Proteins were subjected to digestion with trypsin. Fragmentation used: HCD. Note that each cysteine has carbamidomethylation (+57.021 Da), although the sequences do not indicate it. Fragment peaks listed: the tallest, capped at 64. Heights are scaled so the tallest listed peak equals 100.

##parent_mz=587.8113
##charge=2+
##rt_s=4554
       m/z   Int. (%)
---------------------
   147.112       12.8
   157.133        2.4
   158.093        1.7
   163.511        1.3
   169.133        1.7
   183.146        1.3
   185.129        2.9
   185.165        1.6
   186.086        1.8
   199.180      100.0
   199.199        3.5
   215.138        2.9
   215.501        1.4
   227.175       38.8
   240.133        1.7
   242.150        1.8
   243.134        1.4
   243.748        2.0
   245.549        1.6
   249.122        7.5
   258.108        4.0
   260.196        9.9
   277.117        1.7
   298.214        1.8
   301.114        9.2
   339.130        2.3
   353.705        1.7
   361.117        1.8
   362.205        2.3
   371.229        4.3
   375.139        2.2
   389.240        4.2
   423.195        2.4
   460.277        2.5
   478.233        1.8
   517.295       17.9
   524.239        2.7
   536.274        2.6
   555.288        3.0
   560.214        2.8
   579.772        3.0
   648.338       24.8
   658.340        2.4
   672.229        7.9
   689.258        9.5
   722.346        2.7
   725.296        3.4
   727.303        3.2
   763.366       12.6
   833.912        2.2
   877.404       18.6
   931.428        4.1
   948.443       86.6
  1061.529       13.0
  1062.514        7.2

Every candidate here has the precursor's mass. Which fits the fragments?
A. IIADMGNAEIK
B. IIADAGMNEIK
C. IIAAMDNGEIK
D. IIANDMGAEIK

D fits best. Matched ions (b and y): 9 for A, 8 for B, 8 for C and 12 for D.

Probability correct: 99%
Ions assigned:
147.112 y1
157.133 internal IA-CO
158.093 internal AN-CO
185.129 internal IA
186.086 internal AN
199.180 a2
215.138 internal EI-CO
227.175 b2
243.134 internal EI
258.108 internal GAE
260.196 y2
298.214 b3
301.114 internal AND
361.117 internal NDM
371.229 y3-H2O
389.240 y3
460.277 y4
517.295 y5
648.338 y6
763.366 y7
877.404 y8
931.428 y9-NH3
948.443 y9
1061.529 y10